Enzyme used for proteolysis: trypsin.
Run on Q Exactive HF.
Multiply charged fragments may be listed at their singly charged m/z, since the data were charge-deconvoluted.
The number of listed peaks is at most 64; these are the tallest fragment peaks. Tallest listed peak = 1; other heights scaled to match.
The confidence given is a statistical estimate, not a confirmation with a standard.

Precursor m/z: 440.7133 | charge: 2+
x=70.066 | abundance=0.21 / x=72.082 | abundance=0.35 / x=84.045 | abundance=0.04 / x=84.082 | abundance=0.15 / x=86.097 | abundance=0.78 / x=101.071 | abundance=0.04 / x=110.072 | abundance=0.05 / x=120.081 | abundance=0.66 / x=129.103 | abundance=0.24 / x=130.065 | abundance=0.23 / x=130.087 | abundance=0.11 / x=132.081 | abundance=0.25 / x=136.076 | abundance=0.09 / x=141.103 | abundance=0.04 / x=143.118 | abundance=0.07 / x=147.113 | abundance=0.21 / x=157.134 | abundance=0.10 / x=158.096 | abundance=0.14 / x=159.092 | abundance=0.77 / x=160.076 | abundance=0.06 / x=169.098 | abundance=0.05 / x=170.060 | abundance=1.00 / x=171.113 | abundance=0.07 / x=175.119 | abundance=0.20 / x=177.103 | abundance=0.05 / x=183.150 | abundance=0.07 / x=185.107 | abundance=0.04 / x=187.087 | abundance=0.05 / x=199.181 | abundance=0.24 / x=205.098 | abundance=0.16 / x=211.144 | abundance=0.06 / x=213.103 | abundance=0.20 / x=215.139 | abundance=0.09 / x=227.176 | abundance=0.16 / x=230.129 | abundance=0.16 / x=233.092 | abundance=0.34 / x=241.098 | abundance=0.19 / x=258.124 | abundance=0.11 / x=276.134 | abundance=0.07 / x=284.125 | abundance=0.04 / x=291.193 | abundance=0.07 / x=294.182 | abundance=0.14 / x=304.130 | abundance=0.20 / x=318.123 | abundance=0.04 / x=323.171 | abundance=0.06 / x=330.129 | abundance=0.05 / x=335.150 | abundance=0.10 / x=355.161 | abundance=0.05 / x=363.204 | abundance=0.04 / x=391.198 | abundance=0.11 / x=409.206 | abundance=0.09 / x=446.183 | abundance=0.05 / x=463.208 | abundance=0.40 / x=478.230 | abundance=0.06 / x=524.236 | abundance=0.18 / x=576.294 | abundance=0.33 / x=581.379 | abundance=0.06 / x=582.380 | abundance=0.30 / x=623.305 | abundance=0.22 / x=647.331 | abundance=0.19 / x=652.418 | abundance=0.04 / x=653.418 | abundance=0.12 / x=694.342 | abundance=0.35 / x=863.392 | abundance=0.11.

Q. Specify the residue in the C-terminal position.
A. Lysine (K).

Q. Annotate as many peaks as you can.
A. 147.113 -> y1 +K | 294.182 -> y2 +F | 409.206 -> y3 +S[+27.9949] | 524.236 -> y4 +D | 623.305 -> y5 +V | 694.342 -> y6 +A | 258.124 -> b2 +WA | 129.103 -> y1-H2O | 130.087 -> y1-NH3 | 391.198 -> y3-H2O | 230.129 -> a2 | 330.129 -> int. VDS[+27.9949] | 72.082 -> imm V | 84.082 -> imm K-NH3 | 120.081 -> imm F | 159.092 -> imm W

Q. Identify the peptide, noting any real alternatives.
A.
1. WAVDS[+27.9949]FK	high, 90%

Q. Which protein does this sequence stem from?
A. 5-methyltetrahydropteroyltriglutamate--homocysteine S-methyltransferase (SMACR_05345, A0A8S8ZWH3), residues 631 to 637.

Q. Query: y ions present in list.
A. y1, y2, y3, y4, y5 and y6.

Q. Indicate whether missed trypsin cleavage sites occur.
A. No.